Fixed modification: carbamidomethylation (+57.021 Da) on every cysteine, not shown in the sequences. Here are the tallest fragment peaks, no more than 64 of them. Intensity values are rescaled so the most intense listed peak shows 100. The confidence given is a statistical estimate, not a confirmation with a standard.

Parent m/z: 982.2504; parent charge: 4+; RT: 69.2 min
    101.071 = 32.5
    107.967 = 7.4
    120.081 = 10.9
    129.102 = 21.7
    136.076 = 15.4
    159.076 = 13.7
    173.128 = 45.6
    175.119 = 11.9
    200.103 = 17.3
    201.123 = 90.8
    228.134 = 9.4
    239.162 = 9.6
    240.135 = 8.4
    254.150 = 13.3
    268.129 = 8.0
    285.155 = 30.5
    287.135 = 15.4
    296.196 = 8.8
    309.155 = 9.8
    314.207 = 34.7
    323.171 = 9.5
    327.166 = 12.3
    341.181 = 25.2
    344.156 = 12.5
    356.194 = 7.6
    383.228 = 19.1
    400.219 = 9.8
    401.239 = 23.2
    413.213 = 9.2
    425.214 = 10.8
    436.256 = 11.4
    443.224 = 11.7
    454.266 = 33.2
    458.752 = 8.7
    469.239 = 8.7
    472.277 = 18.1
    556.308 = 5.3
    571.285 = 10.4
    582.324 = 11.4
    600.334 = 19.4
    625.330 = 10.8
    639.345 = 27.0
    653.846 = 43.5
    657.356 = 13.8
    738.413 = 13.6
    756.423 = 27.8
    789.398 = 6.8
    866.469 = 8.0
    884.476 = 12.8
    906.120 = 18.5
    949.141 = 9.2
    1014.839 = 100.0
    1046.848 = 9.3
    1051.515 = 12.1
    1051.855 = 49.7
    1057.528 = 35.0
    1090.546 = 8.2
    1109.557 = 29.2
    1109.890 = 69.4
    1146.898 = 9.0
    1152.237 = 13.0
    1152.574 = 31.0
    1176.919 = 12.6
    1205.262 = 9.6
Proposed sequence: SLLSAQGVQPTQPTAFEFVRPYSDYLNPRSGGISSR 0.90
Molecular formula: C174H269N49O55
Calculated monoisotopic mass: 3924.9759 Da
Precursor error: -0.9 ppm
Cleavages seen: 12 of 35
Taxon: Homo sapiens
Annotation:
ion	m/z
immonium Q	101.071
immonium F	120.081
immonium Y	136.076
SA internal	159.076
a2	173.128
y1	175.119
AQ internal	200.103
b2	201.123
VQ internal	228.134
QGV internal	285.155
SAQ internal	287.135
b3-H2O	296.196
QPT-H2O internal	309.155
b3	314.207
y7-H2O^2	323.171
QPT internal	327.166
SAQG internal	344.156
AQGV internal	356.194
b4-H2O	383.228
LSAQ internal	400.219
b4	401.239
QGVQ internal	413.213
b5-H2O	454.266
y9^2	458.752
b5	472.277
b6-H2O	582.324
b6	600.334
b7-H2O	639.345
y12^2	653.846
b7	657.356
b8-H2O	738.413
b8	756.423
b9-H2O	866.469
b9	884.476
y24^3	906.120
y27^3	1014.839
y28^3	1057.528
y29^3	1090.546
y30^3	1109.557
y30^3 iso1	1109.890
y31^3	1152.237
y31^3 iso1	1152.574

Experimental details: Sample organism: Homo sapiens. Sample details: material: cells; method: Q Exactive LC-MS/MS. Spectra were acquired by HCD fragmentation.